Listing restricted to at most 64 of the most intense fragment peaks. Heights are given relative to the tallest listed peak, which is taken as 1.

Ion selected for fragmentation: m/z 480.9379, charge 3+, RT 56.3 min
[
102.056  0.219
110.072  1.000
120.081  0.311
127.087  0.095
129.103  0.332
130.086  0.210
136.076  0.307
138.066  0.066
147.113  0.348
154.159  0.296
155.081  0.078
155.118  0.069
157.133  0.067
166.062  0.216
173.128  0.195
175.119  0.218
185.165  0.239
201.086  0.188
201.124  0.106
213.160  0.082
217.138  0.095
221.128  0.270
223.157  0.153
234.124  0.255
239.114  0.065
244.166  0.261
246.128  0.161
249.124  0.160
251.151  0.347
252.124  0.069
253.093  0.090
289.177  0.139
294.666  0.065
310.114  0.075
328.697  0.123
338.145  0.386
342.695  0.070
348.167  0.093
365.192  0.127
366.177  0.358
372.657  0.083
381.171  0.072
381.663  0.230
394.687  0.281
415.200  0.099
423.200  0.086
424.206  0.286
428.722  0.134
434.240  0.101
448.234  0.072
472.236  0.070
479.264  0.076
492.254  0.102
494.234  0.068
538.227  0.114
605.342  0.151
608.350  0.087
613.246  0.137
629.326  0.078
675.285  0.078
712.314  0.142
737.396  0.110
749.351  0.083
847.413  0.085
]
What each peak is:
Imm-E	102.06
Imm-H	110.07
a2	127.09
y1-H2O	129.10
y1-NH3	130.09
y1	147.11
b2	155.08
y2	244.17
int. NLH	365.19
b5	492.25
int. ENLH	494.23
b6	605.34
y5	608.35
y6	737.40
Match: GPTHVLVENLHPK
Certainty: near certain
Mods: none
Chemical formula: C65H105N19O18
Intensity explained: 29%
Bonds covered: 7 of 12
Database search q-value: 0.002
Protein match: RRM domain-containing protein (rbm-39, Q9N368)
Protein positions: 270-282
Species: Caenorhabditis elegans
Observed mass: 1439.792 Da
Residues the ladder does not order: G1-P2, T3-V5, N9-H11

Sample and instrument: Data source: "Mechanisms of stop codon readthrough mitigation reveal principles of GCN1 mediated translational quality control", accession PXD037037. Species in the dataset: Caenorhabditis elegans and Homo sapiens. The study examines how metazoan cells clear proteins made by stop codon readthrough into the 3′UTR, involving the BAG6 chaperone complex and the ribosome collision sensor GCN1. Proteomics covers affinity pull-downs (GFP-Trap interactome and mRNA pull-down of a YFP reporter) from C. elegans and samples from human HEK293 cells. The digestion used trypsin. Fragment spectra were generated by HCD and measured on Q Exactive HF.